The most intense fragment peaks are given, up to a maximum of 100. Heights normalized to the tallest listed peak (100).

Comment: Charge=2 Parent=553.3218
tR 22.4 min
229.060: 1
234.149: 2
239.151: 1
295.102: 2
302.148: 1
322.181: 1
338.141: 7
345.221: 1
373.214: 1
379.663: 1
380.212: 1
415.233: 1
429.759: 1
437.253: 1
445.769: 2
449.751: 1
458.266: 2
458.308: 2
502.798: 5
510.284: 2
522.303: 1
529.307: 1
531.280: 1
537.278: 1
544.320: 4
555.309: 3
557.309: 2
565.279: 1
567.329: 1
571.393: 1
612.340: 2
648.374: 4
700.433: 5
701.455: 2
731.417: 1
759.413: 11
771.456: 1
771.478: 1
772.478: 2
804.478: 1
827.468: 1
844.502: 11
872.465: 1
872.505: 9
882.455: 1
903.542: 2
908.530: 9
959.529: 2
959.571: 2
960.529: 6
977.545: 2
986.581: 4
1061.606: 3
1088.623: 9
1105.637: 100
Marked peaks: 234.149 = y2 +SK | 648.374 = y6 | 804.478 = y7 +R | 903.542 = y8 +V | 502.798 = y9++ +T | 458.266 = b4 | 612.340 = b6 +PG | 759.413 = b7 +F | 380.212 = b7++ | 872.505 = b8 +L | 959.529 = b9 +S | 986.581 = y9-H2O | 731.417 = a7 | 844.502 = a8 | 544.320 = prec-H2O++ | 1105.637 = prec
Top candidate: TTVRPGFLSK (almost certain, 99%)
Molecular formula: C50H84N14O14
Theoretical neutral mass: 1104.6291 Da
Precursor error: -0.1 ppm
Bonds covered: 8 of 9
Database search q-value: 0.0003
Stretches of unproven order: P5-G6

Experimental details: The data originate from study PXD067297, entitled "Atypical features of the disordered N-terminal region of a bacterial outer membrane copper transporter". This one is from Caulobacter vibrioides NA1000. Conditions of this sample: strain: NA1000; medium: PYE. The protein sample was treated with trypsin for digestion. The instrument in this experiment was timsTOF Pro.